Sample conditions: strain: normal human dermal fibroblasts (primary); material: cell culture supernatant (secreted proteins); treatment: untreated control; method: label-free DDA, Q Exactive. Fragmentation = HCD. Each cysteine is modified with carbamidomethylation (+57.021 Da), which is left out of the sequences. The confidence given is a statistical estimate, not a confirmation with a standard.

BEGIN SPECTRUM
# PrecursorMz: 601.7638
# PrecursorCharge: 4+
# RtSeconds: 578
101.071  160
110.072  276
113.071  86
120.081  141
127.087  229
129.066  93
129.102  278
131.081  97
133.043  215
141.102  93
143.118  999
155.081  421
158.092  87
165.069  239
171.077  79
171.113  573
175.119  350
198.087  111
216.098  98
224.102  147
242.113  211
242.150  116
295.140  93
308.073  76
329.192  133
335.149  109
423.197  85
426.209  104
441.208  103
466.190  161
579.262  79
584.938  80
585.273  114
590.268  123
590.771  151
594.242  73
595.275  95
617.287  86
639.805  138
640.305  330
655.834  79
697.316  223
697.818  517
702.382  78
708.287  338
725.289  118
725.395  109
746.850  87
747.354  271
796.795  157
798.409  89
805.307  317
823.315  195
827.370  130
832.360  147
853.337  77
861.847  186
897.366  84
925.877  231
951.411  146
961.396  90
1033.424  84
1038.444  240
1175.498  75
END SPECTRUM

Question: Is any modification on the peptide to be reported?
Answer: No.

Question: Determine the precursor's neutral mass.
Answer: 2403.026 Da, which is the difference m/z − 1.00728 multiplied by 4.

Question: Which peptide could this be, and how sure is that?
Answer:
* GLAPGSAGALCCNHSKDNQMCR (0.99)

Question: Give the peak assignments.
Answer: immonium Q 101.071 | immonium H 110.072 | int(PG-CO) 127.087 | int(AG) 129.066 | immonium C(cam) 133.043 | a2 143.118 | int(PG) 155.081 | y1-NH3 158.092 | b2 171.113 | y1 175.119 | int(GSA-H2O) 198.087 | int(GSA) 216.098 | int(PGS-H2O) 224.102 | int(PGS) 242.113 | b3 242.150 | y2 335.149 | int(PGSAGA) 441.208 | y3 466.190 | y4 594.242 | y5 708.287 | y11++ 725.289 | y12-NH3++ 796.795 | y12++ 805.307 | y6 823.315 | y13-NH3++ 853.337 | y13++ 861.847 | y14++ 897.366 | y15++ 925.877 | y7 951.411 | y16++ 961.396 | y18++ 1033.424 | y8 1038.444 | y9 1175.498

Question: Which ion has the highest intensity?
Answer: For m/z 143.118, the assignment is a2: the first 2 residues (GL), charge 1+, minus CO.

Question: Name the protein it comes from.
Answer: Reversion-inducing cysteine-rich protein with Kazal motifs (RECK, O95980), residues 27 to 48.